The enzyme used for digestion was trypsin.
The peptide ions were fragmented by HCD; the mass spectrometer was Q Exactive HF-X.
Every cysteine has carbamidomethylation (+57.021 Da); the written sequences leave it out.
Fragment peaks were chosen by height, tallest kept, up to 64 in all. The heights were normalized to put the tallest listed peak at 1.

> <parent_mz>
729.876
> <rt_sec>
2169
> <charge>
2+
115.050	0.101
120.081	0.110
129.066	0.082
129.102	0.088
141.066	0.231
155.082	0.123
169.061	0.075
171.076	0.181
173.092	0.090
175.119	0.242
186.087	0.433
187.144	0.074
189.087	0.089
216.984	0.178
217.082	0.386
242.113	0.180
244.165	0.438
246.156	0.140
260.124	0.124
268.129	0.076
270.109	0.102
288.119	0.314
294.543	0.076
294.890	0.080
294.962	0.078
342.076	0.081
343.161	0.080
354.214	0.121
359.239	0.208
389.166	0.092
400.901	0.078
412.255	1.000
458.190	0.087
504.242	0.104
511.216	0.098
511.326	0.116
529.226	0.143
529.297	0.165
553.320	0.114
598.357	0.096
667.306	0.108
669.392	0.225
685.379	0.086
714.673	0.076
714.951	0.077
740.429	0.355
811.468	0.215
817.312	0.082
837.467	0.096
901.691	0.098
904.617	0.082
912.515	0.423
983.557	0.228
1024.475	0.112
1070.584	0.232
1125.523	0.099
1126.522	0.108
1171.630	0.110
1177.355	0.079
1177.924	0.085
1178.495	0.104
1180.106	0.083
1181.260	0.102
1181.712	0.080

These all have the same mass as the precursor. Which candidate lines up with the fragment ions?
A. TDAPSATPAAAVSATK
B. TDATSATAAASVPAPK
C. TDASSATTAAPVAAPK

Best fit: B

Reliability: 99%
Peak labels:
412.255,y4
244.165,y2
912.515,y10
217.082,b2
740.429,y8
288.119,b3
1070.584,y12
983.557,y11
669.392,y7
811.468,y9
529.226,b6-H2O
260.124,a3
155.082,int. AT-H2O
511.326,y5
1171.630,y13
270.109,b3-H2O
598.357,y6
389.166,b4
173.092,int. AT
189.087,a2
129.102,y1-H2O
458.190,b5-H2O